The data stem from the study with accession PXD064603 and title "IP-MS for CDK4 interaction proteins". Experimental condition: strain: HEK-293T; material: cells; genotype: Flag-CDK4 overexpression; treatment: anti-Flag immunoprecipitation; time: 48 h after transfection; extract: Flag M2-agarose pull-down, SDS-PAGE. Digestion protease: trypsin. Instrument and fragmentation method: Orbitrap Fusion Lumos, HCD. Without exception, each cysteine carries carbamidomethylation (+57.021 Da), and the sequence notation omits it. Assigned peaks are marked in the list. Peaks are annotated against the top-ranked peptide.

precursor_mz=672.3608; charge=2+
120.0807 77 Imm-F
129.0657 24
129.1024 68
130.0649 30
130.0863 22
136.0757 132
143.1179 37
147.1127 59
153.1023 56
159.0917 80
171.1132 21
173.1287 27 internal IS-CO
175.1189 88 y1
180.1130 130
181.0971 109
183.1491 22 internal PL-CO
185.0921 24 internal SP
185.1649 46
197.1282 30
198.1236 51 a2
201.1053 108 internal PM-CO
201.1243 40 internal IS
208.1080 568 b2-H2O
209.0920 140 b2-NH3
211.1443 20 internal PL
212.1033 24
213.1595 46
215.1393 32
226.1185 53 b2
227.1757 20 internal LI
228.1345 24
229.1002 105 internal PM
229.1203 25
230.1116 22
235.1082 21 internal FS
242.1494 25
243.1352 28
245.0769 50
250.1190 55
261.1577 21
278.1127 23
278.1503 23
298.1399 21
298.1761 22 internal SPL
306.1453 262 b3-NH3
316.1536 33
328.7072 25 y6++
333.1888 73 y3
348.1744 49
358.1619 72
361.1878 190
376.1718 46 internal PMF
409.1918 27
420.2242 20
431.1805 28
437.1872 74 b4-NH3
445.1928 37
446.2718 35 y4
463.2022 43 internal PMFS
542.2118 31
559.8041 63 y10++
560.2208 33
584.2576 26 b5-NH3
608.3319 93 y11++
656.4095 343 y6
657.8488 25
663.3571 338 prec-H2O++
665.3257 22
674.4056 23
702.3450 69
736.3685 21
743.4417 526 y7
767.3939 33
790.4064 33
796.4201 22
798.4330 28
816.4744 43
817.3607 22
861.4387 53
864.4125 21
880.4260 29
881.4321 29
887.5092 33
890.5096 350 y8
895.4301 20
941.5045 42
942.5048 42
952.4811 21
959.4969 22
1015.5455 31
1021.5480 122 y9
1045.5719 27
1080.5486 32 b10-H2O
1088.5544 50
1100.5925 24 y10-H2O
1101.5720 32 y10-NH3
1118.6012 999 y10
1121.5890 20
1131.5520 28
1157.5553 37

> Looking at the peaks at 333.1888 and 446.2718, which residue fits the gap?
Between the peaks lies a gap of 113.0830, matching leucine or isoleucine (L/I), for which the residue mass is 113.0841.

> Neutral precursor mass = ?
Taking the proton mass 1.00728 off the m/z and then multiplying by 2 gives 1342.707 Da.

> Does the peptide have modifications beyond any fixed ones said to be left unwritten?
None to report.

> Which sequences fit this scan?
QPPMFSPLISAR - 0.99